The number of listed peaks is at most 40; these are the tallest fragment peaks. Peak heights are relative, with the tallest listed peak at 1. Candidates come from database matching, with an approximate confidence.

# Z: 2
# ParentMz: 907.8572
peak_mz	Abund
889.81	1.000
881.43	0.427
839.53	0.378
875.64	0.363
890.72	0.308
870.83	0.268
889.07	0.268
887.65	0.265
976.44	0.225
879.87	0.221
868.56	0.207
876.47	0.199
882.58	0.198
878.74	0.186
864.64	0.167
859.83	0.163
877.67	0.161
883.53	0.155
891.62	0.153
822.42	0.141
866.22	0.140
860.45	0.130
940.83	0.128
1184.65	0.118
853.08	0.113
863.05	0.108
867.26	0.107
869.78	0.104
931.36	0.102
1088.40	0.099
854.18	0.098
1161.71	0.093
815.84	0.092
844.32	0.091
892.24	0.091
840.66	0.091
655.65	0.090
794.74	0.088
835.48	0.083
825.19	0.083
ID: NEEEEDETPSFM[Oxidation]ADR - fairly confident
Molecular formula: C72H107N19O34S; Precursor mass error: +2.8 ppm; Precursor neutral mass: 1813.700 Da
Matched peaks: [(839.53, "y7"), (840.66, "y7 isotope"), (976.44, "b8"), (1184.65, "y10")]

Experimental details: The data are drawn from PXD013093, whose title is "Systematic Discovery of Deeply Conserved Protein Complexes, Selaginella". Source organism: Selaginella moellendorffii. The protein sample was treated with trypsin for digestion. Data were collected on Orbitrap Fusion Lumos. Fragments were measured at unit resolution, so match them within 0.5 m/z.